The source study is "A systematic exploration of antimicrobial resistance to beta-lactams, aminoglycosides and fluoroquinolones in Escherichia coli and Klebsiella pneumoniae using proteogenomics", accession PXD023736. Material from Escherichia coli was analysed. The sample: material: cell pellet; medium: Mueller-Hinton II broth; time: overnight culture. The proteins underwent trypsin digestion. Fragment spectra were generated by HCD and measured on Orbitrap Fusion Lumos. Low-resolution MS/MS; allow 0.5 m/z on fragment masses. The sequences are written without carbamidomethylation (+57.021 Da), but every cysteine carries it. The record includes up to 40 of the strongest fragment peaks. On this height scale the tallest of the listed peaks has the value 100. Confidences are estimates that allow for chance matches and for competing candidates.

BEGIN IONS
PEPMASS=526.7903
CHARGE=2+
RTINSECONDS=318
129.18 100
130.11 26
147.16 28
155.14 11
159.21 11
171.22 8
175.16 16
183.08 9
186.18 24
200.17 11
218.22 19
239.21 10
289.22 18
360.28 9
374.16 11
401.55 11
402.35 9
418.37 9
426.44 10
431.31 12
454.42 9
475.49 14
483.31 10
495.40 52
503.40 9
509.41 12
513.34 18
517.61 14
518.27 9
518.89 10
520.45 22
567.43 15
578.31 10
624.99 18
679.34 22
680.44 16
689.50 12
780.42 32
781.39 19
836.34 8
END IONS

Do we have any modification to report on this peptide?
The answer is no.

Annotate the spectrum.
147.16: y1 +K
218.22: y2 +A
289.22: y3 +A
360.28: y4 +A
431.31: y5 +A
578.31: y6 +F
679.34: y7 +T
780.42: y8 +T
483.31: y10++ +GK
374.16: b4
129.18: y1-H2O
200.17: y2-H2O
781.39: y8 iso1

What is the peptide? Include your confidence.
SGKTTFAAAAK
Estimated confidence: confident
Alternatives: none found

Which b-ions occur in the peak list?
b4.

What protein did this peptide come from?
Chaperone SurA (surA, P0ABZ8), residues 316 to 326.

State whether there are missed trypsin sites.
1 skipped, after K3.